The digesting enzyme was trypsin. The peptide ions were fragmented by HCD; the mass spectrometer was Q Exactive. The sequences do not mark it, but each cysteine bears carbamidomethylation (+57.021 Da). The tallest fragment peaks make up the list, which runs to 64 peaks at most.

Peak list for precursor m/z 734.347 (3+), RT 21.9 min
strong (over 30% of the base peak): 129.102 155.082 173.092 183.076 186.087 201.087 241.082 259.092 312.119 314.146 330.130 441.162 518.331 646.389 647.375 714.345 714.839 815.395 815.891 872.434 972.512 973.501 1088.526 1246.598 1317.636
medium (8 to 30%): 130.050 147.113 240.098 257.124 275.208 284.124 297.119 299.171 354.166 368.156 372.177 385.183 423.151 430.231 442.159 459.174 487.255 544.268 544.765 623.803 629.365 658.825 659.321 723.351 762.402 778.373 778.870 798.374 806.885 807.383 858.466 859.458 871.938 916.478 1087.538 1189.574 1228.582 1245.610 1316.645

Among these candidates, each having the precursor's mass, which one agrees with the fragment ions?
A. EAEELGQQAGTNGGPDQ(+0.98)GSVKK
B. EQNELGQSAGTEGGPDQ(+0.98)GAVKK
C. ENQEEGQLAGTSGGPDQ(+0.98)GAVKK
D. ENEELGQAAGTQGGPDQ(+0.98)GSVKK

Candidate A. How many b and y ions does each candidate match? 20 for A, 2 for B, 2 for C and 10 for D.

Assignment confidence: 0.95
Ions assigned: y(1)-H2O (129.102), y(1) (147.113), internal GP (155.082), a(2) (173.092), b(2)-H2O (183.076), internal GQ (186.087), b(2) (201.087), internal EE-H2O (241.082), internal QQ (257.124), internal EE (259.092), y(2) (275.208), internal LGQ (299.171), b(3)-H2O (312.119), internal GQQ (314.146), b(3) (330.130), internal EEL-H2O (354.166), internal EEL (372.177), internal GQQA (385.183), y(8)++ (430.231), b(4)-H2O (441.162), b(4) (459.174), y(10)++ (487.255), y(5) (518.331), y(11)++ (544.268), y(11)++ isotope (544.765), y(6)-H2O (629.365), y(6) (647.375), y(14)++ (658.825), y(15)-NH3++ (714.345), y(7) (762.402), y(16)-NH3++ (778.373), y(16)-NH3++ isotope (778.870), y(17)-NH3++ (806.885), y(17)-NH3++ isotope (807.383), y(17)++ (815.395), y(8) (859.458), y(18)++ (871.938), y(9) (916.478), y(10) (973.501), y(11) (1087.538), y(13)-NH3 (1228.582), y(13) (1245.610), y(14) (1316.645)